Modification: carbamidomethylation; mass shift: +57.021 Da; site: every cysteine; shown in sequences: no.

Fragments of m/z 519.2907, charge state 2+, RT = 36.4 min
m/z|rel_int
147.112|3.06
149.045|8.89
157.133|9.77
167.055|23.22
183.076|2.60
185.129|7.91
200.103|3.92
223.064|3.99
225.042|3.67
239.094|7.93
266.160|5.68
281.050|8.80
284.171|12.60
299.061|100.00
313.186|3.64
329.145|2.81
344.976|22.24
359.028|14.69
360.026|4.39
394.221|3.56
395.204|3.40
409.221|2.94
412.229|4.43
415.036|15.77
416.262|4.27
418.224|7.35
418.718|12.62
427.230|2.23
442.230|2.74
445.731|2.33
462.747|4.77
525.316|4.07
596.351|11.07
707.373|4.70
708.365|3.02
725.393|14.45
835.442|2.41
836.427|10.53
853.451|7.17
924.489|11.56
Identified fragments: 147.112 -> y1, 284.171 -> y2, 412.229 -> y3, 525.316 -> y4, 596.351 -> y5, 725.393 -> y6, 853.451 -> y7, 427.230 -> y7^2+, 924.489 -> y8, 462.747 -> y8^2+, 185.129 -> b2, 313.186 -> b3, 442.230 -> b4, 266.160 -> y2-18, 394.221 -> y3-18, 395.204 -> y3-17, 708.365 -> y6-17, 835.442 -> y7-18, 836.427 -> y7-17, 418.224 -> y7-18^2+, 418.718 -> y7-17^2+, 157.133 -> a2, 329.145 -> int AQE
Likeliest peptide: IAQEALQHK
Chance of being right: 99%
Competing matches: n/a
Modified residues: none | Monoisotopic mass: 1036.5665 Da | Error: +0.3 ppm | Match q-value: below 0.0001 | Observed mass: 1036.567 Da | Order not fixed by the main ion series: none

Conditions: Sample details: organism: Bdellovibrio bacteriovorus; material: cells; extract: whole cell extract; method: Q Exactive, HCD, 120 min gradient. Proteolytic enzyme: trypsin. Peptides were fragmented with HCD.